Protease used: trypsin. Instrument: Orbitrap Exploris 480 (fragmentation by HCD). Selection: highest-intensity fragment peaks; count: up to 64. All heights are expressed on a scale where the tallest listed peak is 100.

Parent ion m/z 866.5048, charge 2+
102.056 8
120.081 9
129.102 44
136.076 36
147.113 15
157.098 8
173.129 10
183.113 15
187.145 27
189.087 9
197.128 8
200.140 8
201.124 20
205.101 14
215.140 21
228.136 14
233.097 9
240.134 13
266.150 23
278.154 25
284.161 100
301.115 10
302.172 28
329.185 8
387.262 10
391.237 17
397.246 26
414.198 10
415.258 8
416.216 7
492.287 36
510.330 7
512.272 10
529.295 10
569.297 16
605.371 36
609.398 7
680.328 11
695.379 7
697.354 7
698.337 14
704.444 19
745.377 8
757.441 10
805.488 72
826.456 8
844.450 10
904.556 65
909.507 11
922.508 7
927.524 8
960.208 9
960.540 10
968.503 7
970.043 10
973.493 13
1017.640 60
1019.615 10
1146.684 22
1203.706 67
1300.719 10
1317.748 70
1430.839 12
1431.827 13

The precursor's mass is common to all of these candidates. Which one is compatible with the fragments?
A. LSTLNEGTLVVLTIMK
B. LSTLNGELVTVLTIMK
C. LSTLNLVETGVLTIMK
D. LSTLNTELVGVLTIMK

The answer is B.

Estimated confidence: 0.99
Matched peaks:
  102.056 immonium E
  129.102 y1-H2O
  147.113 y1
  173.129 a2
  183.113 b2-H2O
  187.145 TL-CO internal
  189.087 ST internal
  197.128 TL-H2O internal
  200.140 LN-CO internal
  201.124 b2
  215.140 TL internal
  228.136 LN internal
  278.154 y2
  284.161 b3-H2O
  301.115 NGE internal
  302.172 b3
  329.185 TLN internal
  387.262 a4
  391.237 y3
  397.246 b4-H2O
  414.198 LNGE internal
  415.258 b4
  416.216 STLN internal
  492.287 y4
  512.272 b5-NH3
  529.295 b5
  569.297 b6-NH3
  605.371 y5
  697.354 b7-H2O
  698.337 b7-NH3
  704.444 y6
  757.441 y14-H2O++
  805.488 y7
  904.556 y8
  909.507 b9-H2O
  927.524 b9
  1017.640 y9
  1146.684 y10
  1203.706 y11
  1300.719 y12-NH3
  1317.748 y12
  1430.839 y13